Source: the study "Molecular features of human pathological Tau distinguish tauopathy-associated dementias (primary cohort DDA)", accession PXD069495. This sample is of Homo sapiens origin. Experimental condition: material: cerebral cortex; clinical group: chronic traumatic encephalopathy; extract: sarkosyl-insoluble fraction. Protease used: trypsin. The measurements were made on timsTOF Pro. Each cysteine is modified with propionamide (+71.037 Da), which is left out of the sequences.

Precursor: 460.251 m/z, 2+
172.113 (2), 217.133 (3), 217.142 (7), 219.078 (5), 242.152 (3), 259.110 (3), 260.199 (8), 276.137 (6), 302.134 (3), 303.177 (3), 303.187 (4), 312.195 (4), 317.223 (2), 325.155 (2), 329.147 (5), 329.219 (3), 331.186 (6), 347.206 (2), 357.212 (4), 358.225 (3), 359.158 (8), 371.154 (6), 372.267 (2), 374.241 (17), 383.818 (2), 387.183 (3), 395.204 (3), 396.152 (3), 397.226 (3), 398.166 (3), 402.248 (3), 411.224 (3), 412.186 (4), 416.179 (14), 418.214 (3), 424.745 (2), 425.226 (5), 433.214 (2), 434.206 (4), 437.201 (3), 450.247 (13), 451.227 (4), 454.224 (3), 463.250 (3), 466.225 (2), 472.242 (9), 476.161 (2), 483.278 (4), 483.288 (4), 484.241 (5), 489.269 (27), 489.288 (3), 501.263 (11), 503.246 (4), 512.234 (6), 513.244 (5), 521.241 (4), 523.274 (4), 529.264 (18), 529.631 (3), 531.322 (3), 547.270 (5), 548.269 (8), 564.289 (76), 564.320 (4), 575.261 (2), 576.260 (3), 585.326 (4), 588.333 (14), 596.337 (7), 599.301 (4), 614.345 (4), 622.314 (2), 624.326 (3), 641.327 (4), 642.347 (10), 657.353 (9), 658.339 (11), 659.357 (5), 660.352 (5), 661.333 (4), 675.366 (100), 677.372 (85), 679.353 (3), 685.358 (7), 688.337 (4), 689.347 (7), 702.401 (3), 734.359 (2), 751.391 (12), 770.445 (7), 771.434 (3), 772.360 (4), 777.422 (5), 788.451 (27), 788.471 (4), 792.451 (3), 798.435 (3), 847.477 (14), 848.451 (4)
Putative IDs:
1. MLSVDNLK, probability 99%
PTMs: none; Monoisotopic mass: 918.4845 Da; Share of listed intensity explained: 33%; Backbone bonds with an ion: 6 of 7; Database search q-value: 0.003; From protein: Dynamin-1 (DNM1, Q05193); Protein positions: 564-571; Species: Homo sapiens; Observed mass: 918.487 Da; Cleavage: one end was not made by the enzyme; Order taken from the database: L7-K8
Labelled peaks: a2 (217.13) | y2 (260.20) | int(SVD) (302.13) | int(VDN) (329.15) | y3-NH3 (357.21) | y3 (374.24) | int(SVDN) (416.18) | y4-NH3 (472.24) | y4 (489.27) | y5 (588.33) | y6-H2O (657.35) | y6-NH3 (658.34) | y6 (675.37) | y7-H2O (770.45) | y7-NH3 (771.43) | y7 (788.45)